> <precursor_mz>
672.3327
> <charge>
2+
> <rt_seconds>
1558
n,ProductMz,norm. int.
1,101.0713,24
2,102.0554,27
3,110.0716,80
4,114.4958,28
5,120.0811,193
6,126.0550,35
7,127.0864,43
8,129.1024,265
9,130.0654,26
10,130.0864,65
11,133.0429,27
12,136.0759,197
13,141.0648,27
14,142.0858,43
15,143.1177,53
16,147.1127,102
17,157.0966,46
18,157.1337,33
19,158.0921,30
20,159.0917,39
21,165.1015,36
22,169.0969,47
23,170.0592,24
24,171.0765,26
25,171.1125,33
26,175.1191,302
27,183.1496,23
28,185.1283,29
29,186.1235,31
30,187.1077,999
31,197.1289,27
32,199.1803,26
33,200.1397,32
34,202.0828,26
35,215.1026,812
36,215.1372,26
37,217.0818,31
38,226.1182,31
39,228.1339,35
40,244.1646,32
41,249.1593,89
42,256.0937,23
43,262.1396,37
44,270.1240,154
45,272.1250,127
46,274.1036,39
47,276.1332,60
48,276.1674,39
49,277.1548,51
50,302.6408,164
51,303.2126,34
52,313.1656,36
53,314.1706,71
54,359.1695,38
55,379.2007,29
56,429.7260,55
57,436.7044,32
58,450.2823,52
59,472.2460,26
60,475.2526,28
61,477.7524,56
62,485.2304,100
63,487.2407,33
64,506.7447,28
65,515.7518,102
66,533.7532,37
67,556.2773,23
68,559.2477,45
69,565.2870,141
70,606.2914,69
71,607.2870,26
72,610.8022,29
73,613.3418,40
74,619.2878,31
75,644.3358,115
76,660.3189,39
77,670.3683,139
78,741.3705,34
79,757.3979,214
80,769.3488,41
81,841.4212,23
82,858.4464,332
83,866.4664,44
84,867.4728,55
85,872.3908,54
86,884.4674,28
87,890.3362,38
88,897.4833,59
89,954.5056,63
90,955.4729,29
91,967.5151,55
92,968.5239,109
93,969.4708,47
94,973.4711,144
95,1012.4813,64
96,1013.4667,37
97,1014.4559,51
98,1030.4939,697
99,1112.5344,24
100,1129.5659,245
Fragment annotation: 187.1077: a2+, 215.1026: b2+, 1030.4939: y9+, 858.4464: y7+, 175.1191: y1+, 129.1024: internal VG-CO, 1129.5659: y10+, 757.3979: y6+, 136.0759: Y immonium, 120.0811: F immonium, 973.4711: y8+, 565.2870: y10++, 670.3683: y5+, 272.1250: internal VGD, 515.7518: y9++, 314.1706: b3+, 1012.4813: y9-H2O+, 429.7260: y7++, 450.2823: y3+, 157.0966: internal VG, 613.3418: y4+, 274.1036: internal GDT, 1013.4667: y9-NH3+, 303.2126: y2+, 487.2407: y8++, 217.0818: internal DT, 158.0921: y1-NH3+, 955.4729: y8-H2O+, 379.2007: y6++, 506.7447: y9-H2O++, 1112.5344: y10-NH3+, 256.0937: internal GDT-H2O, 556.2773: y10-H2O++, 841.4212: y7-NH3+
Match: DVVGDTSGYFKR - 99%
Modifications: none; Chemical formula: C59H90N16O20; Calculated monoisotopic mass: 1342.6517 Da; Protein's organism: Echinococcus multilocularis
Likely interfering peptide: DKTEEDDGIGSTYMNVDK, 3+, precursor 672.96. Ions: 147.1127: y1+, 262.1396: y2+, 475.2526: y4+, 606.2914: y5+, 890.3362: b8+, 1014.4559: y9+

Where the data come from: Organism: Echinococcus multilocularis. Experimental condition: material: metacestode vesicle tissue; method: nanoLC C18, Q Exactive, data-dependent label-free. Protease used: trypsin. Precursor fragmentation: HCD.